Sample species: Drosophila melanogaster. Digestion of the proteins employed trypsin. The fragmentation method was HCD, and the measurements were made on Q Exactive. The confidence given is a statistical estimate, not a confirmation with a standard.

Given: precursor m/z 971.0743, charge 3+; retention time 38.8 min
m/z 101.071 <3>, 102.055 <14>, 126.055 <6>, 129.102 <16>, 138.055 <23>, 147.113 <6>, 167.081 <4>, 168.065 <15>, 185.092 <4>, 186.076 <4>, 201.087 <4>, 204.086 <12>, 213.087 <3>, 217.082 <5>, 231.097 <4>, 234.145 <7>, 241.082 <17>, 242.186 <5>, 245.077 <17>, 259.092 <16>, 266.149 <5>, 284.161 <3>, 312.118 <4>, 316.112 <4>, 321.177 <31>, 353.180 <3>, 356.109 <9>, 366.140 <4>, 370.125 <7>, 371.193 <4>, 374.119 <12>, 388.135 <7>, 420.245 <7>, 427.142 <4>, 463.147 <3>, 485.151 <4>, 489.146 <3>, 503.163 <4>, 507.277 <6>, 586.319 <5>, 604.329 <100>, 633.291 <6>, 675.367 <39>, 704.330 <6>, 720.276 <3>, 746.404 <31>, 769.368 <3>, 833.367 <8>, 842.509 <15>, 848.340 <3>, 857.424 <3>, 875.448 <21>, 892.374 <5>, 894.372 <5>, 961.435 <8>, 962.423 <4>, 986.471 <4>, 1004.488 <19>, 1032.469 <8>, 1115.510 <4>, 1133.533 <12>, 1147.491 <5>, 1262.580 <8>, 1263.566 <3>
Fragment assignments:
y1 +K: 147.11
y2 +S: 234.15
y3 +S: 321.18
y4 +V: 420.25
y5 +S: 507.28
y6 +P: 604.33
y7 +A: 675.37
y8 +A: 746.40
y9 +E: 875.45
y10 +E: 1004.49
y11 +E: 1133.53
y12 +E: 1262.58
b2 +IK: 242.19
b5 +M[+15.9949]ED: 633.29
b6 +A: 704.33
b7 +E: 833.37
b8 +Q: 961.44
b9 +A: 1032.47
b10 +D: 1147.49
y1-H2O: 129.10
y6-H2O: 586.32
y10-H2O: 986.47
y11-H2O: 1115.51
b7-CH4SO: 769.37
int(PS-H2O): 167.08
int(PS): 185.09
int(AE): 201.09
int(ED-CO): 217.08
int(EE-CO): 231.10
int(EE-H2O): 241.08
int(ED): 245.08
int(EE): 259.09
int(PSV-H2O): 266.15
int(PSV): 284.16
int(EDA): 316.11
int(DEE-H2O): 356.11
int(EEE-H2O): 370.13
int(PSVS): 371.19
int(DEE): 374.12
int(EEE): 388.14
int(M[+15.9949]EDA): 463.15
int(DEED): 489.15
int(EEDE): 503.16
imm. Q: 101.07
imm. E: 102.06
Top hit: IKM[+15.9949]EDAEQADEEDEEEEEAAPSVSSK
Reliability: 0.99
Next best: none in contention
Modifications: oxidation on M3
Calculated mass: 2910.2084 Da
Error: -2.5 ppm
Bond coverage: 19 of 25
Protein: DNA topoisomerase 2 (Top2, P15348)
Location: 1076-1101
Species: Drosophila melanogaster
Measured neutral mass: 2910.201 Da
Residues the ladder does not order: I1-K2, M3-D5, E11-E14